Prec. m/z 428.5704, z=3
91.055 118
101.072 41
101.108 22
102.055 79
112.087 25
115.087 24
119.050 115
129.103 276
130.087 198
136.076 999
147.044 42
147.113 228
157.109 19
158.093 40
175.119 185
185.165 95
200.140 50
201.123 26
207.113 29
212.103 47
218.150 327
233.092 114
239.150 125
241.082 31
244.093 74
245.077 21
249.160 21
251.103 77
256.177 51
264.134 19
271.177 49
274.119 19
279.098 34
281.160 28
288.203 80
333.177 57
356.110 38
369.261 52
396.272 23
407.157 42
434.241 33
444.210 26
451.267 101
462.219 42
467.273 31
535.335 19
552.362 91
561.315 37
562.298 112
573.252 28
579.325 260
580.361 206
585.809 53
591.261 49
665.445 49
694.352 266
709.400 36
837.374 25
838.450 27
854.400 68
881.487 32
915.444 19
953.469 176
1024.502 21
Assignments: 147.113 [y1 +K]; 218.150 [y2 +A]; 333.177 [y3 +D]; 462.219 [y4 +E]; 591.261 [y5 +E]; 915.444 [y8 +PNI]; 585.809 [y10++ +VR]; 369.261 [b3 +IVR]; 580.361 [b5 +PN]; 129.103 [y1-H2O]; 130.087 [y1-NH3]; 200.140 [y2-H2O]; 201.123 [y2-NH3]; 444.210 [y4-H2O]; 573.252 [y5-H2O]; 185.165 [a2]; 552.362 [a5]; 467.273 [internal-VRPN]; 101.108 [Imm-K]; 102.055 [Imm-E]; 112.087 [Imm-R-NH3]
Sequence: IVRPNIEEDAK
Estimated confidence: 0.99
Monoisotopic mass: 1282.6881 Da
Precursor error: +1.0 ppm
Explained intensity: 34%
Cleavages seen: 8 of 10
Protein match: Small ribosomal subunit protein bS6 (rpsF, P66595)
Species: Staphylococcus aureus
Measured neutral mass: 1282.689 Da

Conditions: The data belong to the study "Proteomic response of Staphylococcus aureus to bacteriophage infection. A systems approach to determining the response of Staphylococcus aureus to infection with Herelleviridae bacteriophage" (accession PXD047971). Species sampled: Staphylococcus aureus. The study asks how a phage-resistant clinical Staphylococcus aureus strain of sequence type 239 responds to infection with a Herelleviridae phage. Exponential cultures were either infected with phage vB_SauM-515A1 at MOI 10 or left uninfected for 30 min, in three biological replicates, and analysed by proteomics alongside transcriptomics. Conditions of this sample: strain: SA191REV (sequence type 239); material: cells; medium: LB. Proteins were subjected to digestion with trypsin. Spectrometer: Q Exactive HF.